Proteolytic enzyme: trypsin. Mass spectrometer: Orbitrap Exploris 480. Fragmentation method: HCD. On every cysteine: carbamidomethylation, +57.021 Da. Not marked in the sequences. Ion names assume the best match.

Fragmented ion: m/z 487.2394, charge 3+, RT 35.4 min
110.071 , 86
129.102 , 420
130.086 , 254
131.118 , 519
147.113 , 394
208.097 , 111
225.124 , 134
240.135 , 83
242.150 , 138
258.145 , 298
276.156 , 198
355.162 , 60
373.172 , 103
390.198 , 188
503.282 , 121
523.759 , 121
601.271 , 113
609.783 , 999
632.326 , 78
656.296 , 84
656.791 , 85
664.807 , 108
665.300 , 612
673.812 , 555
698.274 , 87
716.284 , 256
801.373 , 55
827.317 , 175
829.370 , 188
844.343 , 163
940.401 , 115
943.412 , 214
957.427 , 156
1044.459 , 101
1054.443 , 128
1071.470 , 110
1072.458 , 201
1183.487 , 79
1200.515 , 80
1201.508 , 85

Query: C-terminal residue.
K, that is, lysine.

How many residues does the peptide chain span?
It has 12 residues.

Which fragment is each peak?
- y1, 147.11
- y2, 276.16
- y3, 390.20
- y4, 503.28
- y5, 632.33
- y8 2+, 523.76
- y10 2+, 609.78
- y11 2+, 673.81
- b2, 242.15
- b8, 957.43
- y1-H2O, 129.10
- y1-NH3, 130.09
- y2-H2O, 258.15
- y3-NH3, 373.17
- y10-NH3 2+, 601.27
- y11-H2O 2+, 664.81
- y11-NH3 2+, 665.30
- b2-NH3, 225.12
- b8-NH3, 940.40

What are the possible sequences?
LQGDREEELNEK (0.99)

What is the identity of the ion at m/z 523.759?
m/z 523.759 is y8 2+: the last 8 residues (REEELNEK), charge 2+.